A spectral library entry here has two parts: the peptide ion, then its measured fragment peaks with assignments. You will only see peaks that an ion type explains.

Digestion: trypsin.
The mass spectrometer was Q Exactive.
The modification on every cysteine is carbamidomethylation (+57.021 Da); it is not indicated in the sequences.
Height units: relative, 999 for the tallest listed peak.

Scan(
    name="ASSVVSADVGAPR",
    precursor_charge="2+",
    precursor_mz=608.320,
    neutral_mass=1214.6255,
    mz_values=[88.040,141.066,159.077,175.119,228.098,255.145,272.172,327.166,400.230,499.300,614.326,685.363,772.396,871.464],
    intensity_values=[89,83,236,306,443,124,217,571,203,427,119,99,999,669],
    ann=["imm D","b2-H2O","b2","y1","b3-H2O","y2-NH3","y2","b4-H2O","y4","y5","y6","y7","y8","y9"]
)
ID confidence: confident

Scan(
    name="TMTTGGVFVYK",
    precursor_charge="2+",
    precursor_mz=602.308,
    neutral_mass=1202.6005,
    mz_values=[84.081,104.053,120.081,129.102,130.086,136.076,147.113,205.101,233.095,310.176,334.143,556.311,769.423,870.468,971.518],
    intensity_values=[89,105,370,285,96,314,314,999,298,113,74,61,201,65,203],
    ann=["imm K-NH3","imm M","imm F","y1-H2O","y1-NH3","imm Y","y1","a2","b2","y2","b3","y4","y7","y8","y9"]
)
ID confidence: confident

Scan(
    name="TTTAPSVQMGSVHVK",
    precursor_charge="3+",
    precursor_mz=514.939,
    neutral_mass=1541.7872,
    mz_values=[110.072,129.103,130.087,145.098,147.113,173.093,175.109,185.093,203.104,237.136,286.141,357.178,383.242,412.221,482.311,626.365,757.405,868.436,885.466],
    intensity_values=[439,514,999,404,287,294,536,511,350,159,203,137,206,136,340,455,366,272,121],
    ann=["imm H","y1-H2O","y1-NH3","int TA-CO","y1","int TA","a2","b2-H2O","b2","int VH","b3-H2O","b4-H2O","y3","int PSVQ","y4","y6","y7","y8-NH3","y8"]
)
ID confidence: confident